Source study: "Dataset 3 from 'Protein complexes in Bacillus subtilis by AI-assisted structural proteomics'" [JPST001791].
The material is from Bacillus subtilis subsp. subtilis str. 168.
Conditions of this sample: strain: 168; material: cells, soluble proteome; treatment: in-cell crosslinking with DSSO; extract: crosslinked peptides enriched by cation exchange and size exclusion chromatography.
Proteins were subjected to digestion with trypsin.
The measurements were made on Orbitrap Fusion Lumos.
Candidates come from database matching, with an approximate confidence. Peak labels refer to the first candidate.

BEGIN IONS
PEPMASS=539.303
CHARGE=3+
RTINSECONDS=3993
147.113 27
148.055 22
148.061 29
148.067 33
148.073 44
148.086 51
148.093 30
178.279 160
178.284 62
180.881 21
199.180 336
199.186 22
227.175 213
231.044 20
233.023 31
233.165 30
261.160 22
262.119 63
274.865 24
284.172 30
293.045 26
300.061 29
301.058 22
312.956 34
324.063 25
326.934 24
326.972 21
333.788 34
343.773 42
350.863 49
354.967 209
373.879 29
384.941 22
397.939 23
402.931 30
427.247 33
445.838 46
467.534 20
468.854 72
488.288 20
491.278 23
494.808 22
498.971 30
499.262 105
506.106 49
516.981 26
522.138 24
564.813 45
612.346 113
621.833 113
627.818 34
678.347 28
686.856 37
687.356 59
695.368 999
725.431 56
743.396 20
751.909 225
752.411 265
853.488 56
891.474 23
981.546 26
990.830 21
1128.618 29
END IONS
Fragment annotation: y1+ = 147.113 | a2+ = 199.180 | b2+ = 227.175 | int LF-CO = 233.165 | int LF = 261.160 | int FN = 262.119 | y2+ = 284.172 | y7++ = 427.247 | b4+ = 488.288 | y8++ = 491.278 | y4+ = 499.262 | y9++ = 564.813 | y5+ = 612.346 | y10++ = 621.833 | y11-NH3++ = 686.856 | y11-NH3++ isotope = 687.356 | y11++ = 695.368 | y6+ = 725.431 | y12-NH3++ = 743.396 | y12++ = 751.909 | y12++ isotope = 752.411 | y7+ = 853.488 | b7+ = 891.474 | y8+ = 981.546 | y9+ = 1128.618
Potential peptides:
1. ILFNFQQLLSQHK - very high
Calculated monoisotopic mass: 1614.8882 Da | Matched intensity: 66% | Protein: Malonate-semialdehyde dehydrogenase (iolA, P42412) | Protein positions: 71-83 | Neutral mass: 1614.887 Da